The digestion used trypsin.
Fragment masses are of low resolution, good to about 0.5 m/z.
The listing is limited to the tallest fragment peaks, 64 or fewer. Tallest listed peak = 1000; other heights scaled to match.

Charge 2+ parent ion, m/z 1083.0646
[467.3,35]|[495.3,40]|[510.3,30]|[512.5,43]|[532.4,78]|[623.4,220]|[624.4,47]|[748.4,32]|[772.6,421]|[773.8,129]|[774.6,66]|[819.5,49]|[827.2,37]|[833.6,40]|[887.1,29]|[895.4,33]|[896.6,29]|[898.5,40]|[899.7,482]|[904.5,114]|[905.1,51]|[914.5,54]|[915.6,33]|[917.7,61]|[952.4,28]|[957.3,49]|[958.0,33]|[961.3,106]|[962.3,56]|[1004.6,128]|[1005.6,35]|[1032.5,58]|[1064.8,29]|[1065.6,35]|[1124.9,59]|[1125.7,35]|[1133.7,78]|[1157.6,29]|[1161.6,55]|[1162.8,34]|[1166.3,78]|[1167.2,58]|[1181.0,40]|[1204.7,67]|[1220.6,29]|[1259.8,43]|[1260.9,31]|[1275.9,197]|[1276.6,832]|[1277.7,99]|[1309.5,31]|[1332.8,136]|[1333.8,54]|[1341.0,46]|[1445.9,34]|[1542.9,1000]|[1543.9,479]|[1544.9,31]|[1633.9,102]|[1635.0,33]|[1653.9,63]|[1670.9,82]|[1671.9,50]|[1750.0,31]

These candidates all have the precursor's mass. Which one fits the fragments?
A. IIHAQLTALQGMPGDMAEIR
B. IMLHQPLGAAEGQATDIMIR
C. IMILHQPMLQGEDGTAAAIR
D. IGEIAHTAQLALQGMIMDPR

B
Matched fragment ions of the b and y series: 4 for A, 19 for B, 5 for C and 3 for D.

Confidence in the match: 0.99
Annotated peaks:
532.4 → y4
748.4 → y6
819.5 → y7
1004.6 → y9
1204.7 → y11
1275.9 → y12
1332.8 → y13
1445.9 → y14
1542.9 → y15
1670.9 → y16
904.5 → y17++
961.3 → y18++
495.3 → b4
623.4 → b5
833.6 → b7
1161.6 → b11
1633.9 → b16
1653.9 → y16-NH3
467.3 → a4
624.4 → b5 M+1
1005.6 → y9 M+1
1333.8 → y13 M+1
1543.9 → y15 M+1
1635.0 → b16 M+1
1671.9 → y16 M+1